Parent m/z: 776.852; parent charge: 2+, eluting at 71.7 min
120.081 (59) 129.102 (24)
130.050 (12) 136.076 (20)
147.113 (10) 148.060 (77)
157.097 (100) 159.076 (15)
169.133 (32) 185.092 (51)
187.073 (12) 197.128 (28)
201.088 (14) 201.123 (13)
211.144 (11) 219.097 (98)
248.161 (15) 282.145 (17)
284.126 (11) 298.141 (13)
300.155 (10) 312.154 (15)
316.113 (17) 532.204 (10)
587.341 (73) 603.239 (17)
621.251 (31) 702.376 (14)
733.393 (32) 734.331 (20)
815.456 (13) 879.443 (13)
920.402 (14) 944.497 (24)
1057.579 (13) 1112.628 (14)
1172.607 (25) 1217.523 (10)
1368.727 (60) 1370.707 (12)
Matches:
#1 SAFDEAIGELDSVAE	probable
Formula: C66H101N15O28; Share of listed intensity explained: 38%; Backbone bonds with an ion: 6 of 14; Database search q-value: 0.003; Neutral mass: 1551.689 Da; Cleavage: one end was not made by the enzyme; Order not fixed by the main ion series: S1-A2, F3-A6, G8-E9, L10-V13
Peaks accounted for: 120.081 = imm F; 130.050 = y(1)-H2O; 148.060 = y(1); 159.076 = b(2); 201.088 = y(2)-H2O; 219.097 = y(2); 300.155 = y(3)-H2O; 316.113 = DEA internal; 532.204 = b(5)-H2O; 603.239 = b(6)-H2O; 621.251 = b(6); 734.331 = b(7); 920.402 = b(9); 1217.523 = b(12)-H2O

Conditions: Enzyme: trypsin. The fragments were produced by HCD.